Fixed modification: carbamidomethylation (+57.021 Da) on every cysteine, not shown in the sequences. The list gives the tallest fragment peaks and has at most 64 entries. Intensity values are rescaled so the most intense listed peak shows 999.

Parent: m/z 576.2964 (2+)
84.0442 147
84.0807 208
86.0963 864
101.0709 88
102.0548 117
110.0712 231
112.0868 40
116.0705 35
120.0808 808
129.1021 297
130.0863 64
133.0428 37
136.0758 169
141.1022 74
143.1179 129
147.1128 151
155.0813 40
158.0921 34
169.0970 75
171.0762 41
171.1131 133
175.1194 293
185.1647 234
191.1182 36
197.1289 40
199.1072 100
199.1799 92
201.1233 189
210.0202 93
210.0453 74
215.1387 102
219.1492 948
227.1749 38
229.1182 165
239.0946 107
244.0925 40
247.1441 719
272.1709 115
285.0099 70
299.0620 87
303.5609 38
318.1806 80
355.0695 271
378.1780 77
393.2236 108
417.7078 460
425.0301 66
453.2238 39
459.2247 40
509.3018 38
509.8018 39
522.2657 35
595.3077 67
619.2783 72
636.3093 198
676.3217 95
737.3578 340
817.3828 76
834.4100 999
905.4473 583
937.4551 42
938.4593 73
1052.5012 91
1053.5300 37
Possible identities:
* VFAPTNEAFR: 0.99
Mods: none
Mass error: +1.0 ppm
Explained intensity: 58%
Cleavages seen: 7 of 9
Termini: one end was not made by the enzyme
Order taken from the database: V1-F2, A8-F9
Assigned peaks: 84.0442 (immonium E-H2O), 102.0548 (immonium E), 112.0868 (immonium R-NH3), 120.0808 (immonium F), 141.1022 (internal AP-CO), 158.0921 (y_1-NH3+), 169.0970 (internal AP), 171.1131 (internal PT-CO), 175.1194 (y_1+), 199.1072 (internal PT), 219.1492 (a_2+), 244.0925 (internal NE), 247.1441 (b_2+), 318.1806 (b_3+), 393.2236 (y_3+), 417.7078 (y_7++), 453.2238 (y_8++), 522.2657 (y_4+), 619.2783 (y_5-NH3+), 636.3093 (y_5+), 737.3578 (y_6+), 817.3828 (y_7-NH3+), 834.4100 (y_7+), 905.4473 (y_8+)

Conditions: The sample derives from Homo sapiens. Conditions of this sample: material: aortic valve leaflet; extract: 4 M guanidine hydrochloride extract (core matrisome), deglycosylated. Digestion enzyme: trypsin. For these measurements the instrument was Q Exactive HF and fragmentation was done by HCD.